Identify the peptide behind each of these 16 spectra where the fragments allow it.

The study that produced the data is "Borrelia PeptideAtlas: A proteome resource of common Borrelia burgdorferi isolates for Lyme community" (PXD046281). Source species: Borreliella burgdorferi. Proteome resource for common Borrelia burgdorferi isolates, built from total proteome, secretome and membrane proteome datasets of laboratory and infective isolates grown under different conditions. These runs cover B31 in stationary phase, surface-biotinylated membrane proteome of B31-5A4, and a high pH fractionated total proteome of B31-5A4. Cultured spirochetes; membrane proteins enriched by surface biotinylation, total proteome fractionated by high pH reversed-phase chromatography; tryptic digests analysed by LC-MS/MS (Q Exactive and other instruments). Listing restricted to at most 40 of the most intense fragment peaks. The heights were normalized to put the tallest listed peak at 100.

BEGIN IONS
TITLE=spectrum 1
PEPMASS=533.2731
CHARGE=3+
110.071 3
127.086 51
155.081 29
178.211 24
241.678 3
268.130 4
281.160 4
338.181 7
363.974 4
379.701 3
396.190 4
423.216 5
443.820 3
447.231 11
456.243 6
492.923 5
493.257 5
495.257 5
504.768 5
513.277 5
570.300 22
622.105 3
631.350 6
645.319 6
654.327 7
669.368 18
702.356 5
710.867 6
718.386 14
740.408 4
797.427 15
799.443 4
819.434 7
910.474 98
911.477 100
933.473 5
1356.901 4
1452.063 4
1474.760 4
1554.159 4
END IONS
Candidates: none found
Neutral mass: 1596.797 Da

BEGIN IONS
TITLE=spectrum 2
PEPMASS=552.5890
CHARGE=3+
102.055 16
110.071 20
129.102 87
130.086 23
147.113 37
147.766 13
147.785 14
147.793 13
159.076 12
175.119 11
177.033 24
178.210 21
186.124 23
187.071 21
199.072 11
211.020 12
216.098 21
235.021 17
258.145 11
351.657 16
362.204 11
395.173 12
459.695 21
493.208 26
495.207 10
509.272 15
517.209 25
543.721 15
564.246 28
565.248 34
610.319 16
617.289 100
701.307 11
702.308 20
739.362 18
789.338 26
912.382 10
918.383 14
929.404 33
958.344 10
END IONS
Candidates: unassigned
Neutral mass: 1654.745 Da

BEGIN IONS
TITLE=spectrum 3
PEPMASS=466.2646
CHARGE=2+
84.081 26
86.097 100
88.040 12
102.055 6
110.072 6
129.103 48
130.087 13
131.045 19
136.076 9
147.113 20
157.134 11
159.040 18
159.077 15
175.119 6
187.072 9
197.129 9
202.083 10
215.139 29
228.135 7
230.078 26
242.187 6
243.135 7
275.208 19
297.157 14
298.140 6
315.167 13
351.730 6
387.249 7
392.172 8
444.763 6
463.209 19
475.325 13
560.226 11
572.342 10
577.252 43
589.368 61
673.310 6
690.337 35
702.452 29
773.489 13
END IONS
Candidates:
1. [Acetyl]-DAINSLKK with an M+1 precursor - high
Theoretical neutral mass: 929.5182 Da
Neutral mass: 930.515 Da (M+1 peak)
Order taken from the database: S5-L6
Annotated peaks: 84.081 [immonium K-NH3] | 86.097 [immonium L/I] | 88.040 [immonium D] | 129.103 [y(1)-H2O] | 130.087 [y(1)-NH3] | 147.113 [y(1)] | 275.208 [y(2)] | 297.157 [int. INS-H2O] | 315.167 [int. INS] | 351.730 [y(6)^2] | 387.249 [y(7)^2] | 475.325 [y(4)] | 572.342 [y(5)-NH3] | 589.368 [y(5)] | 702.452 [y(6)] | 773.489 [y(7)]

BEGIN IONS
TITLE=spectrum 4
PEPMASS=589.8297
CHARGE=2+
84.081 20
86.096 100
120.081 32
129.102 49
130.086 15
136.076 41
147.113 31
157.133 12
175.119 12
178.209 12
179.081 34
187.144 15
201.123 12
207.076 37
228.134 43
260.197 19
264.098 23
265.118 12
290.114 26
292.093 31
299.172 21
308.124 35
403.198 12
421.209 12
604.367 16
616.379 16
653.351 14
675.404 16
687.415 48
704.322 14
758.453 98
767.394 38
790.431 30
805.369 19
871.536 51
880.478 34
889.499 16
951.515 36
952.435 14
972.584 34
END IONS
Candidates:
1. [Acetyl]-YTLAALRAEK with an M+1 precursor - high
Theoretical neutral mass: 1176.6503 Da
Neutral mass: 1177.645 Da (M+1 peak)
Order taken from the database: L6-E9
Annotated peaks: 84.081 [immonium K-NH3] | 86.096 [immonium L/I] | 129.102 [y(1)-H2O] | 130.086 [y(1)-NH3] | 136.076 [immonium Y] | 147.113 [y(1)] | 616.379 [y(5)] | 687.415 [y(6)] | 758.453 [y(7)] | 871.536 [y(8)] | 972.584 [y(9)]

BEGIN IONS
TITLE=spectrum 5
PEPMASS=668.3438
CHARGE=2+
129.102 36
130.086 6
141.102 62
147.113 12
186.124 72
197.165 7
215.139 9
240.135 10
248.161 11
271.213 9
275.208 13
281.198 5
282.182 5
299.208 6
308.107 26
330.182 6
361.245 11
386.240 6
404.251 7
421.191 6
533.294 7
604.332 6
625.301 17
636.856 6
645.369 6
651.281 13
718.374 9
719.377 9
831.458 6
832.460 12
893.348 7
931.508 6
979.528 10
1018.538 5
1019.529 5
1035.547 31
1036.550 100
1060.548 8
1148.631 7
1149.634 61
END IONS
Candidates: unidentified
Neutral mass: 1334.673 Da

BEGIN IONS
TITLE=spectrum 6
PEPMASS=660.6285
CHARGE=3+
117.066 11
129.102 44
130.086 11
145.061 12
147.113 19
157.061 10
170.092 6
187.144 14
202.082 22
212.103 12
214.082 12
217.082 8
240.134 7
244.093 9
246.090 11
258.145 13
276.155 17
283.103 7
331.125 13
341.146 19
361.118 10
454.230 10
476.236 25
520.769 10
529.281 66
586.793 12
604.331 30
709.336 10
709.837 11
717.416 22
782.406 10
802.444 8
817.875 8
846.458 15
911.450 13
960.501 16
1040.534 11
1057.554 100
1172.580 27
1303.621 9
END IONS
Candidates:
1. GSSNSENMDPNEIKAEEK with an M+1 precursor - high
Theoretical neutral mass: 1977.8586 Da
Neutral mass: 1978.864 Da (M+1 peak)
Order taken from the database: G1-S2, S3-E6, A15-E16
Annotated peaks: 117.066 [a(2)] | 129.102 [y(1)-H2O] | 130.086 [y(1)-NH3] | 145.061 [b(2)] | 147.113 [y(1)] | 202.082 [int. SN] | 212.103 [int. PN] | 214.082 [b(3)-H2O] | 217.082 [int. SE] | 244.093 [int. EN] | 246.090 [int. NM] | 258.145 [y(2)-H2O] | 276.155 [y(2)] | 331.125 [int. NSE] | 341.146 [int. PNE] | 361.118 [int. NMD] | 454.230 [int. PNEI] | 476.236 [y(4)] | 520.769 [y(9)-NH3^2] | 529.281 [y(9)^2] | 586.793 [y(10)^2] | 604.331 [y(5)] | 709.336 [y(12)^2] | 709.837 [y(12)^2 M+1] | 717.416 [y(6)] | 846.458 [y(7)] | 960.501 [y(8)] | 1040.534 [y(9)-NH3] | 1057.554 [y(9)] | 1172.580 [y(10)] | 1303.621 [y(11)]

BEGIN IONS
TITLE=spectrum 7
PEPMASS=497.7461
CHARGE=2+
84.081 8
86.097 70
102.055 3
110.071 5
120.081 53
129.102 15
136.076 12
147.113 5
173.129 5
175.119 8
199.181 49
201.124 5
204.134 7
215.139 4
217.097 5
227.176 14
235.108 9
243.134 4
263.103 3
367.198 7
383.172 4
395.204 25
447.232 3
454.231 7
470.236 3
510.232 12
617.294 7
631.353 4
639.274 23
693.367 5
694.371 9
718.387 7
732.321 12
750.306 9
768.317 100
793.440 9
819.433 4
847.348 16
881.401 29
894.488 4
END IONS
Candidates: not identified
Neutral mass: 993.478 Da

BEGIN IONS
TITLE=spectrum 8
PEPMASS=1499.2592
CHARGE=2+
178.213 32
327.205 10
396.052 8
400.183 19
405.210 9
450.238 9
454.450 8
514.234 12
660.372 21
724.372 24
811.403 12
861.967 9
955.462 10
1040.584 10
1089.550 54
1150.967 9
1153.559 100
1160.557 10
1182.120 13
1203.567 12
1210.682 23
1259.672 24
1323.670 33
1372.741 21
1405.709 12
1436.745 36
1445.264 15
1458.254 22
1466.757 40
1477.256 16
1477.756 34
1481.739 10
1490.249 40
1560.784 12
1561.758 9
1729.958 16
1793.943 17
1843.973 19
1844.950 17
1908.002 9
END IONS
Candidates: no confident match
Neutral mass: 2996.504 Da

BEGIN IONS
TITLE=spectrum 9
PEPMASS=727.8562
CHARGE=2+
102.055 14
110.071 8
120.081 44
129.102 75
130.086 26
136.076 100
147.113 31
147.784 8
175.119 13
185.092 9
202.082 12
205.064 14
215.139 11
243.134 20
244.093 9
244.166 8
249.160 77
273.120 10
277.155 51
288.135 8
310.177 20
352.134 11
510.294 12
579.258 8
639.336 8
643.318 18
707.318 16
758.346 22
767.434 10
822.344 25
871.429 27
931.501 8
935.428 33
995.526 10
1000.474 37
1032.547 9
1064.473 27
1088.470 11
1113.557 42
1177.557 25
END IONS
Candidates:
1. LYLELDQM[Oxidation]QER with an M+1 precursor - very high
Theoretical neutral mass: 1452.6919 Da
Neutral mass: 1453.698 Da (M+1 peak)
Order taken from the database: L1-Y2, M8-E10
Annotated peaks: 102.055 [immonium E] | 136.076 [immonium Y] | 175.119 [y(1)] | 215.139 [int. LE-CO] | 243.134 [int. LE] | 244.093 [int. DQ] | 249.160 [a(2)] | 277.155 [b(2)] | 579.258 [y(4)] | 643.318 [y(5)-CH4SO] | 707.318 [y(5)] | 758.346 [y(6)-CH4SO] | 822.344 [y(6)] | 871.429 [y(7)-CH4SO] | 935.428 [y(7)] | 1000.474 [y(8)-CH4SO] | 1064.473 [y(8)] | 1113.557 [y(9)-CH4SO] | 1177.557 [y(9)]

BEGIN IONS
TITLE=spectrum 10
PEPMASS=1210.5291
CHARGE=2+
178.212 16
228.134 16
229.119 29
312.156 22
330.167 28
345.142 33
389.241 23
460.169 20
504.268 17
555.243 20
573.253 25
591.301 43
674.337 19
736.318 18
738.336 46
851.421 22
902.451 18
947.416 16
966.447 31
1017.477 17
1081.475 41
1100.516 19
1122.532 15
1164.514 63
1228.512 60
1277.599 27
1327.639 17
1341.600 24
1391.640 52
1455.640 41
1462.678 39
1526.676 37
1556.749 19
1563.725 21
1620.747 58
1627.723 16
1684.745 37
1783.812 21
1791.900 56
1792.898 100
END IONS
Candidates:
1. IDTAGDYGTANIM[Oxidation]DDIM[Oxidation]SDLEK - very high
Theoretical neutral mass: 2419.0407 Da
Neutral mass: 2419.044 Da
Order taken from the database: I1-D2, A4-D6, L20-K22
Annotated peaks: 228.134 [int. NI] | 229.119 [b(2)] | 312.156 [b(3)-H2O] | 330.167 [b(3)] | 345.142 [int. DTAG] | 389.241 [y(3)] | 504.268 [y(4)] | 555.243 [b(6)-H2O] | 573.253 [b(6)] | 591.301 [y(5)] | 674.337 [y(6)-CH4SO] | 736.318 [b(7)] | 738.336 [y(6)] | 851.421 [y(7)] | 902.451 [y(8)-CH4SO] | 947.416 [b(10)-H2O] | 966.447 [y(8)] | 1017.477 [y(9)-CH4SO] | 1081.475 [y(9)] | 1164.514 [y(10)-CH4SO] | 1228.512 [y(10)] | 1277.599 [y(11)-CH4SO] | 1341.600 [y(11)] | 1391.640 [y(12)-CH4SO] | 1455.640 [y(12)] | 1462.678 [y(13)-CH4SO] | 1526.676 [y(13)] | 1563.725 [y(14)-CH4SO] | 1620.747 [y(15)-CH4SO] | 1627.723 [y(14)] | 1684.745 [y(15)] | 1783.812 [y(16)-CH4SO]

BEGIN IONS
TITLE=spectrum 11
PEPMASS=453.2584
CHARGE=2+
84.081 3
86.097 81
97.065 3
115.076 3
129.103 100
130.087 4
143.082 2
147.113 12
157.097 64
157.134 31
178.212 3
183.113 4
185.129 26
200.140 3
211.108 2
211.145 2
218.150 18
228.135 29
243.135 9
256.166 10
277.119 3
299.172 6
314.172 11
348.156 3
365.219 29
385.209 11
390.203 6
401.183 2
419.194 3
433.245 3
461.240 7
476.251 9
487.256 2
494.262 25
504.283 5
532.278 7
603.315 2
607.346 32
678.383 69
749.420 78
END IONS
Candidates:
1. [Acetyl]-LAALEFAK with an M+1 precursor - high
Theoretical neutral mass: 903.5066 Da
Neutral mass: 904.502 Da (M+1 peak)
Order taken from the database: none
Annotated peaks: 84.081 [immonium K-NH3] | 86.097 [immonium L/I] | 129.103 [y(1)-H2O] | 130.087 [y(1)-NH3] | 143.082 [int. AA] | 147.113 [y(1)] | 157.134 [int. AL-CO] | 185.129 [int. AL] | 200.140 [y(2)-H2O] | 218.150 [y(2)] | 243.135 [int. LE] | 256.166 [int. AAL] | 277.119 [int. EF] | 314.172 [int. ALE] | 348.156 [int. EFA] | 365.219 [y(3)] | 385.209 [int. AALE] | 390.203 [int. LEF] | 461.240 [int. ALEF] | 476.251 [y(4)-H2O] | 494.262 [y(4)] | 607.346 [y(5)] | 678.383 [y(6)] | 749.420 [y(7)]

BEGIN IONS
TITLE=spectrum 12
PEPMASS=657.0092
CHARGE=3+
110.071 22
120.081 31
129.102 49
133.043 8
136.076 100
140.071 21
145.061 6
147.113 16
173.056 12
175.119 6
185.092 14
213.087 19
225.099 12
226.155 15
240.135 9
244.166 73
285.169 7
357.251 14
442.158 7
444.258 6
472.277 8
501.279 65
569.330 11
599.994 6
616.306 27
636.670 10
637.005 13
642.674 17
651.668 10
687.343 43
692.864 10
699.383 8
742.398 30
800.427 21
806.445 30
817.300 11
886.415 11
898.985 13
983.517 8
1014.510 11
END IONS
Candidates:
1. [Acetyl]-EGQKVERGEIIADGPATR with an M+1 precursor - very high
Theoretical neutral mass: 1967.0072 Da
Neutral mass: 1968.006 Da (M+1 peak)
Order taken from the database: G2-Q3, E6-I10, P15-T17
Annotated peaks: 175.119 [y(1)] | 444.258 [y(4)] | 501.279 [y(5)] | 616.306 [y(6)] | 687.343 [y(7)] | 692.864 [y(13)^2] | 742.398 [y(14)^2] | 800.427 [y(8)] | 806.445 [y(15)^2] | 898.985 [y(17)^2]

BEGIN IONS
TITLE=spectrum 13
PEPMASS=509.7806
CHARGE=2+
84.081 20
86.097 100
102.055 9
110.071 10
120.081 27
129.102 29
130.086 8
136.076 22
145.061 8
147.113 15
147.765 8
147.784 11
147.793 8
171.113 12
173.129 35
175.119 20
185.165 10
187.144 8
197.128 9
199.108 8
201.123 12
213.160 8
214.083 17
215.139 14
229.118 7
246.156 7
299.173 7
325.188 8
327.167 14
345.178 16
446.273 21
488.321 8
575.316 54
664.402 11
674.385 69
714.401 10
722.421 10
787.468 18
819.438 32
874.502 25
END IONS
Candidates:
1. [Acetyl]-TSLVESIAR with an M+1 precursor - high
Theoretical neutral mass: 1016.5502 Da
Neutral mass: 1017.547 Da (M+1 peak)
Order taken from the database: S6-I7
Annotated peaks: 86.097 [immonium L/I] | 102.055 [immonium E] | 173.129 [int. SL-CO] | 175.119 [y(1)] | 185.165 [int. LV-CO] | 201.123 [int. SL] | 213.160 [int. LV] | 229.118 [int. VE] | 246.156 [y(2)] | 446.273 [y(4)] | 575.316 [y(5)] | 674.385 [y(6)] | 787.468 [y(7)] | 874.502 [y(8)]

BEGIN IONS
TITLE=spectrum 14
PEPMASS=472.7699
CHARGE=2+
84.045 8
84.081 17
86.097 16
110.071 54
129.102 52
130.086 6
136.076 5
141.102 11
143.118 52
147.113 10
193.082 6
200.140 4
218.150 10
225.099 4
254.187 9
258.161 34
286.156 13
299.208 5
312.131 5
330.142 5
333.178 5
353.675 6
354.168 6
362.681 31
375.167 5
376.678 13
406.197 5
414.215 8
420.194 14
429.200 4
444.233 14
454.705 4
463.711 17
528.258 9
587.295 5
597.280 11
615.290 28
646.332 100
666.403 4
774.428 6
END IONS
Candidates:
1. [Acetyl]-KKALEDAK - high
Theoretical neutral mass: 943.5338 Da
Neutral mass: 943.525 Da
Order taken from the database: K1-K2, A3-E5
Annotated peaks: 84.045 [immonium E-H2O] | 84.081 [immonium K-NH3] | 86.097 [immonium L/I] | 129.102 [y(1)-H2O] | 130.086 [y(1)-NH3] | 143.118 [a(1)] | 147.113 [y(1)] | 200.140 [y(2)-H2O] | 218.150 [y(2)] | 299.208 [b(2)] | 333.178 [y(3)] | 429.200 [int. ALED]

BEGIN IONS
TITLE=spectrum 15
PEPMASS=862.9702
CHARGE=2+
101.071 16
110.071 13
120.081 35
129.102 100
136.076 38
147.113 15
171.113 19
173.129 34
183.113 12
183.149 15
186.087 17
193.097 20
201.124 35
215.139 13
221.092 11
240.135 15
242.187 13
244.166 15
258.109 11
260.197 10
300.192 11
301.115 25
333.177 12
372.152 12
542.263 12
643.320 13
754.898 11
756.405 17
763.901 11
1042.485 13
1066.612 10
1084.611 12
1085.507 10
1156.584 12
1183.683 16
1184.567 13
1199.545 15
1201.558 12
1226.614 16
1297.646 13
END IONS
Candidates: unassigned
Neutral mass: 1723.926 Da

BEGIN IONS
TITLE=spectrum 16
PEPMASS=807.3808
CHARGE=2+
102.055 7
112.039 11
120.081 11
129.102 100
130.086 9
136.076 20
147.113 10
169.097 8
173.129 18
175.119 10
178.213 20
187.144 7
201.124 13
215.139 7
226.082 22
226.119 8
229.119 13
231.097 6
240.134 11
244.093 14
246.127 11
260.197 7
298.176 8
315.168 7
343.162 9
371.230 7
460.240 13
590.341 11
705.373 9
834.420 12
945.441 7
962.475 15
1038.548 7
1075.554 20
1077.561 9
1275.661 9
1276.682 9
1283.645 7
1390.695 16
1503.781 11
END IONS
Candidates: no reliable match
Neutral mass: 1612.747 Da